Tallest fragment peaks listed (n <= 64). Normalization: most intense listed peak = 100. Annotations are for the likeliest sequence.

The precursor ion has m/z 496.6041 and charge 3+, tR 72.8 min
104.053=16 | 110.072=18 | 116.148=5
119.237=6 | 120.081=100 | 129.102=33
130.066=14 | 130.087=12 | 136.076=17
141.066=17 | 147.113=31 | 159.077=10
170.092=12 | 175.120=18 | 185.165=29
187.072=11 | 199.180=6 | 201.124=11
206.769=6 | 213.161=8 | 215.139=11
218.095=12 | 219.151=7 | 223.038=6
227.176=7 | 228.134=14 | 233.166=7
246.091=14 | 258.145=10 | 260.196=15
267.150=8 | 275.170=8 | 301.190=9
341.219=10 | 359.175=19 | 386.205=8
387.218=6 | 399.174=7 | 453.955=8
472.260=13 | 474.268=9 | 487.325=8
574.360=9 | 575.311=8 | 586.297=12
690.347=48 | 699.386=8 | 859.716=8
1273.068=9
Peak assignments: [(690.347, "y6"), (129.102, "y1-H2O"), (147.113, "y1"), (359.175, "b3"), (104.053, "imm. M"), (246.091, "b2"), (472.260, "b4"), (130.087, "y1-NH3"), (218.095, "a2"), (586.297, "b5"), (341.219, "internal LIN"), (258.145, "y2-NH3"), (474.268, "y4"), (275.170, "y2"), (699.386, "b6"), (575.311, "y5"), (386.205, "y3-NH3")]
Possible identities:
1. NMLINIVDTAQQK: confident
Modifications: none
Chemical formula: C63H110N18O21S
Theoretical neutral mass: 1486.7814 Da
Backbone bonds with an ion: 10 of 12
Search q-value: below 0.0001
From protein: SH3 and multiple ankyrin repeat domains protein 2 (Shank2, Q80Z38)
Protein's organism: Mus musculus

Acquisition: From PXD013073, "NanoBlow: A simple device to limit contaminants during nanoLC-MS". Sample species: Mus musculus. Experimental condition: material: brain tryptic digest; dose: 100 ng peptide injected. Proteins were proteolysed with trypsin. The instrument in this experiment was Q Exactive; ions were fragmented by HCD.